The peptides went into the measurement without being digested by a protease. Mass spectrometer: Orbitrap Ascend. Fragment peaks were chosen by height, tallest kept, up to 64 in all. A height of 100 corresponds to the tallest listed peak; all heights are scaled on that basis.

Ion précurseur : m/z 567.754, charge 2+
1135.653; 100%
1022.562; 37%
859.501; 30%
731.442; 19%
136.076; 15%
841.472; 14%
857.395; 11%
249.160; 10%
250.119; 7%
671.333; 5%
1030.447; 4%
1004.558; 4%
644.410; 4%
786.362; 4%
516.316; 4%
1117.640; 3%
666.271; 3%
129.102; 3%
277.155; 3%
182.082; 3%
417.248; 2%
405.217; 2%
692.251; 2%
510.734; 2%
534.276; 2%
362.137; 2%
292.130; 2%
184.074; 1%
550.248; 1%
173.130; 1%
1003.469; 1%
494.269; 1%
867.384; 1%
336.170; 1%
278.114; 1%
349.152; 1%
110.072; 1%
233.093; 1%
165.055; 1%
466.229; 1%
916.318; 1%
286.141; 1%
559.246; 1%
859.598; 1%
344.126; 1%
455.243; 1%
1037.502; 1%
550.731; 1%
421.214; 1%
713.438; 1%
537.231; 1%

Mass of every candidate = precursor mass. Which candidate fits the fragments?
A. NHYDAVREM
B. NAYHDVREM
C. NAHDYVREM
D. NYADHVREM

NYADHVREM, option D.

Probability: 99%
Peak annotations:
- 136.076: imm Y
- 857.395: y7
- 250.119: a2
- 671.333: y5
- 786.362: y6
- 510.734: y8(2+)
- 534.276: y4
- 336.170: y5(2+)
- 278.114: b2
- 349.152: b3
- 110.072: imm H
- 559.246: prec-17(2+)
Looks chimeric with: IYQSKVREL [z=2] - b2 277.155, b3 405.217, y3 417.248, y4 516.316, y5 644.410, y6 731.442, y7 859.501, b8 1004.558, y8 1022.562